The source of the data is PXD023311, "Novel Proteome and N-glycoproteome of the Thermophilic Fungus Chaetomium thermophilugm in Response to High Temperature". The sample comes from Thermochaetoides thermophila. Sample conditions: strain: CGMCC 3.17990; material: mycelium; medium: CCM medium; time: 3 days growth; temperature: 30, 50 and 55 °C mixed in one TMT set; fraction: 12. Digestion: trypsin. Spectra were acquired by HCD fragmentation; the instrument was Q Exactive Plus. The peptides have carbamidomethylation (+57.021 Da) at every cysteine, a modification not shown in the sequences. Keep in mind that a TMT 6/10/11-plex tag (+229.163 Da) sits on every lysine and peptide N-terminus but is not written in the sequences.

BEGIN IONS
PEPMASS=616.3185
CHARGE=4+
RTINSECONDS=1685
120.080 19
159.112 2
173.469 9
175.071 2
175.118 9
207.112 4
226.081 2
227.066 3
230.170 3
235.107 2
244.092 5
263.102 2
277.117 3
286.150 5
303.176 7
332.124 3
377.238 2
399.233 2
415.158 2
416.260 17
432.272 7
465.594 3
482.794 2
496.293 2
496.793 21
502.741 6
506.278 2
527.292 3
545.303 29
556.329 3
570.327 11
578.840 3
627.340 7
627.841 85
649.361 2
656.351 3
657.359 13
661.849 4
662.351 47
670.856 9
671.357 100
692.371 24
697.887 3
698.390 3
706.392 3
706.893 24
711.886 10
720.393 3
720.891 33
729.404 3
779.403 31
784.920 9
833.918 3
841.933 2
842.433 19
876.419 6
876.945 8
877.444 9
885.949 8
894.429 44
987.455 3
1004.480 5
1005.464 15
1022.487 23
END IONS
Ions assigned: {"y1 +R": 175.118, "y2 +Q": 303.176, "y3 +L": 416.260, "y4 +E": 545.303, "y5 +F": 692.371, "y6 +S": 779.403, "y7 +D": 894.429, "y8 +Q": 1022.487, "b1 +F": 377.238, "b2 +E": 506.278, "b3++ +K": 432.272, "b4++ +E": 496.793, "b5++ +F": 570.327, "b6++ +D": 627.841, "b7++ +S": 671.357, "b8++ +V": 720.891, "b9++ +Q": 784.920, "b10++ +D": 842.433, "b11++ +S": 885.949, "y2-NH3": 286.150, "y3-NH3": 399.233, "y4-H2O": 527.292, "y7-H2O": 876.419, "y8-H2O": 1004.480, "y8-NH3": 1005.464, "y8-H2O++": 502.741, "b7-H2O++": 662.351, "b8-H2O++": 711.886, "b10-NH3++": 833.918, "b11-H2O++": 876.945, "internal SF-CO": 207.112, "internal SF": 235.107, "internal QD": 244.092, "internal FD": 263.102, "internal EF": 277.117, "imm(F)": 120.080, "whole tag": 230.170, "b11-H2O++ isotope": 877.444}
Candidate peptides:
#1 FEKEFDSVQDSFELQR (0.99)
Mods: only the fixed ones
Chemical formula: C105[13C]8H170N24[15N]2O35
Calculated mass: 2461.2531 Da
Share of listed intensity explained: 84%
Bond coverage: 15 of 15
Species: Chaetomium thermophilum
Precursor neutral mass: 2461.245 Da